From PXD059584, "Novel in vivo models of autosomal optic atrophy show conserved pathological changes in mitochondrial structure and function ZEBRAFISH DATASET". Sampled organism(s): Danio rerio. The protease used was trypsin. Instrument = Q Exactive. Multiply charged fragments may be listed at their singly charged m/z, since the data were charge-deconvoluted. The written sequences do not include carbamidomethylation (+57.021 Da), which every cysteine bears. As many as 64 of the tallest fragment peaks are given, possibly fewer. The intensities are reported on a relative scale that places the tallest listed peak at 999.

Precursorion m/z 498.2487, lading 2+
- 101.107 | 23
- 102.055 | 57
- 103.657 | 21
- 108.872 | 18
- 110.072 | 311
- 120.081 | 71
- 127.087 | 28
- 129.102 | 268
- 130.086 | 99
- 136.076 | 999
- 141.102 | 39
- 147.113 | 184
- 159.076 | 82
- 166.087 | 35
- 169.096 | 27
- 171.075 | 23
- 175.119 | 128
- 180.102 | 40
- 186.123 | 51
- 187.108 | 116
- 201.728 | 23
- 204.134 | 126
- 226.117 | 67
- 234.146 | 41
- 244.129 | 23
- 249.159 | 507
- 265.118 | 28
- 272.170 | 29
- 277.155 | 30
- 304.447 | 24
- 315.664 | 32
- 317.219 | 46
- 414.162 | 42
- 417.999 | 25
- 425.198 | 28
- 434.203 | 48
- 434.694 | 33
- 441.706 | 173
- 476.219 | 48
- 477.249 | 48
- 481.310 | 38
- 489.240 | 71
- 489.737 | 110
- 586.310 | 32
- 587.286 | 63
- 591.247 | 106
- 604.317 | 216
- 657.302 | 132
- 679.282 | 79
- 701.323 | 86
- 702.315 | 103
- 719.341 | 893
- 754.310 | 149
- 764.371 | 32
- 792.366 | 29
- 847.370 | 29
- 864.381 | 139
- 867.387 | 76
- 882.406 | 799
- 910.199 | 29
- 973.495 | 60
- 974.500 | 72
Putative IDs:
  LYDQHLGK plus a sodium ion in place of a proton (+21.982 Da), site not determined | strong, 90%
Measured neutral mass: 994.483 Da
Interpreted peaks: 147.11 y1 | 204.13 y2 | 317.22 y3 | 719.34 y6 | 882.41 y7 | 441.71 y7++ | 277.16 b2 | 414.16 b3 | 679.28 b5 | 792.37 b6 | 425.20 b7++ | 129.10 y1-H2O | 130.09 y1-NH3 | 186.12 y2-H2O | 187.11 y2-NH3 | 702.32 y6-NH3 | 249.16 a2 | 764.37 a6 | 489.24 precursor-H2O++ | 489.74 precursor-NH3++ | 101.11 Imm-K | 110.07 Imm-H | 136.08 Imm-Y